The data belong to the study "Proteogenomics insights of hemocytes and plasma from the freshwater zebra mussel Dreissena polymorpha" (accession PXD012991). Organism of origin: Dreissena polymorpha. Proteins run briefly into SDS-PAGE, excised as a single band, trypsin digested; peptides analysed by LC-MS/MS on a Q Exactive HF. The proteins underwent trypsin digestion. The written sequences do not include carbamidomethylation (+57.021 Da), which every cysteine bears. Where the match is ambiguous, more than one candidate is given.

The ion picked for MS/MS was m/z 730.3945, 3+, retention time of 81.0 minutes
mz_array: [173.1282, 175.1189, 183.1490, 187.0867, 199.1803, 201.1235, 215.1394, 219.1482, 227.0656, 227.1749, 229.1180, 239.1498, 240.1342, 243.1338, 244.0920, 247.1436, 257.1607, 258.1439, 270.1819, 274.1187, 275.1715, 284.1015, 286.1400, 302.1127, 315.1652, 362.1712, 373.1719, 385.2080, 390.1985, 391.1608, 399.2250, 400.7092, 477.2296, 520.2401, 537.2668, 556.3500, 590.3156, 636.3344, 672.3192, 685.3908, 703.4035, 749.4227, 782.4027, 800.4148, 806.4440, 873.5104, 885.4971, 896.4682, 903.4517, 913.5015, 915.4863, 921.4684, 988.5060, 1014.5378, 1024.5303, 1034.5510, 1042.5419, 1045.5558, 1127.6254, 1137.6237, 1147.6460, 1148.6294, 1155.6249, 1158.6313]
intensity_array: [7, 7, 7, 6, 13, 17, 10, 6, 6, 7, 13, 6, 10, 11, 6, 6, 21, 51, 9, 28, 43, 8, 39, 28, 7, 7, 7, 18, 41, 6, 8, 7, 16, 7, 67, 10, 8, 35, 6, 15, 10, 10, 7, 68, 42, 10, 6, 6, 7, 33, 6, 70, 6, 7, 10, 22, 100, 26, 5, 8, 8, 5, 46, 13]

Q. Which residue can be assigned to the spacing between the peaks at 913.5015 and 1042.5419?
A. They sit 129.0404 apart, and that matches glutamate (E) (residue mass 129.0426).

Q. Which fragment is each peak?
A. y2 +QK = 275.17 | y3 +D = 390.20 | y4 +F = 537.27 | y5 +V = 636.33 | y6 +L = 749.42 | y7 +G = 806.44 | y8 +D = 921.47 | y9 +I = 1034.55 | y10 +L = 1147.65 | b6 = 556.35 | b7 +E = 685.39 | b8 +D = 800.41 | b8++ = 400.71 | b9 +I = 913.50 | b10 +E = 1042.54 | b11 +L = 1155.62 | y2-H2O = 257.16 | y2-NH3 = 258.14 | y3-NH3 = 373.17 | y3-NH3++ = 187.09 | y4-NH3 = 520.24 | y8-H2O = 903.45 | b8-H2O = 782.40 | b9-NH3 = 896.47 | b10-H2O = 1024.53 | b11-H2O = 1137.62 | a11 = 1127.63 | internal TV-CO = 173.13 | internal LI-CO = 199.18 | internal TV = 201.12 | internal IE-CO = 215.14 | internal VF-CO = 219.15 | internal LI = 227.17 | internal VE = 229.12 | internal IE = 243.13 | internal DQ = 244.09 | internal VF = 247.14 | internal GLV = 270.18 | internal IDG = 286.14 | internal GGTV = 315.17 | internal VFD = 362.17 | internal DGLV = 385.21 | internal FDQ = 391.16 | internal LIDG = 399.23

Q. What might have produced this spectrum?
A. KLGGTVEDIELIDGLVFDQK
Assignment confidence: very high

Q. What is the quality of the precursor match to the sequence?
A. From the calculated m/z, 730.3948, an error of -0.5 ppm follows.